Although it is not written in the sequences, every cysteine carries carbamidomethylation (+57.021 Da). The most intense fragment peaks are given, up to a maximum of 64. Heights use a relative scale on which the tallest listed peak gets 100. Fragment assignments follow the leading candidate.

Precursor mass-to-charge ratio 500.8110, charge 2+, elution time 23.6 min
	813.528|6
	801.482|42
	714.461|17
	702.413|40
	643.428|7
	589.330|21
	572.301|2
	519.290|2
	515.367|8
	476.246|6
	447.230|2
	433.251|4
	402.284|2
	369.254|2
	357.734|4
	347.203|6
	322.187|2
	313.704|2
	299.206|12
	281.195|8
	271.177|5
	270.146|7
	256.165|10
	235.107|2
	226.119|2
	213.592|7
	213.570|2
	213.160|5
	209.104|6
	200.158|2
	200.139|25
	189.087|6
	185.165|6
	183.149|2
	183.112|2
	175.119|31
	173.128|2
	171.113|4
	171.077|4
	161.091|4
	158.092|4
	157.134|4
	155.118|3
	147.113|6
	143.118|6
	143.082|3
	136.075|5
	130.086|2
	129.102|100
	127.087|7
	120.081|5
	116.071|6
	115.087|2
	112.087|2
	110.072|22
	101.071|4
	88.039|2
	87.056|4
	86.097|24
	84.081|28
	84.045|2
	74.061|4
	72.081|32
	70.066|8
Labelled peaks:
72.081 imm V
74.061 imm T
84.045 imm E-H2O
84.081 imm K-NH3
86.097 imm L/I
112.087 imm R-NH3
158.092 y1-NH3
175.119 y1
183.112 b2-NH3
185.165 VI-CO internal
200.139 b2
213.160 VI internal
281.195 b3-H2O
299.206 b3
347.203 y3
476.246 y4
572.301 y5-NH3
589.330 y5
702.413 y6
801.482 y7
Potential peptides: {"AKVILETAR": "high"}
Modifications: none
Molecular formula: C44H81N13O13
Explained intensity: 49%
Bonds covered: 6 of 8
Source protein: Uncharacterized protein (DPMN_084086, A0A9D4BI99)
Protein's organism: Dreissena polymorpha
Observed mass: 999.607 Da

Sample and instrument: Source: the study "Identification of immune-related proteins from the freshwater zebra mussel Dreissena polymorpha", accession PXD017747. Source species: Dreissena polymorpha. Enzyme: trypsin. The spectra were recorded on Q Exactive HF.